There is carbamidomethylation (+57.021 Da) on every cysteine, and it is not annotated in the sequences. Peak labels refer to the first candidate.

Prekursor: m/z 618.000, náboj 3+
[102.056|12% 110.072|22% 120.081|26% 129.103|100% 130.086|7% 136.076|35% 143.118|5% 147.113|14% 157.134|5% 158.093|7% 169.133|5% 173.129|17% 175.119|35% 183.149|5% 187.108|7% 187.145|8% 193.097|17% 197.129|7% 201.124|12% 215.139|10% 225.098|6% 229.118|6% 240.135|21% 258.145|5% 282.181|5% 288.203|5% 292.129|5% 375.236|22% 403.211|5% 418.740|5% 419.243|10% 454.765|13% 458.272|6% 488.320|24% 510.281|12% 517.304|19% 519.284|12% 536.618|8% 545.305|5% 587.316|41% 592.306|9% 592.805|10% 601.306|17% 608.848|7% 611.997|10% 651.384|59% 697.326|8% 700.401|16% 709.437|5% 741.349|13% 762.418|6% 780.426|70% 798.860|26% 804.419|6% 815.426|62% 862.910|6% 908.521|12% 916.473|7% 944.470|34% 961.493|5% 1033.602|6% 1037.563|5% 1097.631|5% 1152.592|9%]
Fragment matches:
175.119,y1 +R
288.203,y2 +L
375.236,y3 +S
488.320,y4 +I
651.384,y5 +Y
780.426,y6 +E
908.521,y7 +K
454.765,y7++
1037.563,y8 +E
519.284,y8++
1152.592,y9 +D
458.272,b4
587.316,b5 +E
700.401,b6 +I
815.426,b7 +D
944.470,b8 +E
601.306,b10++ +KE
158.093,y1-NH3
762.418,y6-H2O
510.281,y8-H2O++
592.306,b10-H2O++
916.473,a8
611.997,prec-H2O+++
173.129,int. TV-CO
201.124,int. TV
229.118,int. ID
240.135,int. EK-H2O
258.145,int. EK
102.056,imm E
136.076,imm Y
592.805,b10-H2O++ isotope
Candidate: RTVTEIDEKEYISLR
Estimated confidence: very strong
Modifications: none
Taxon: Homo sapiens
Residues the ladder does not order: R1-T4

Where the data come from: The sample was taken from Homo sapiens. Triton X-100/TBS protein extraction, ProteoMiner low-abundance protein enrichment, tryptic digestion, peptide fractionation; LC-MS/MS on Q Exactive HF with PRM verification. The sample: material: bladder tissue; method: LC-MS/MS, Q Exactive HF. Enzyme: trypsin. MS2 fragmentation method: HCD.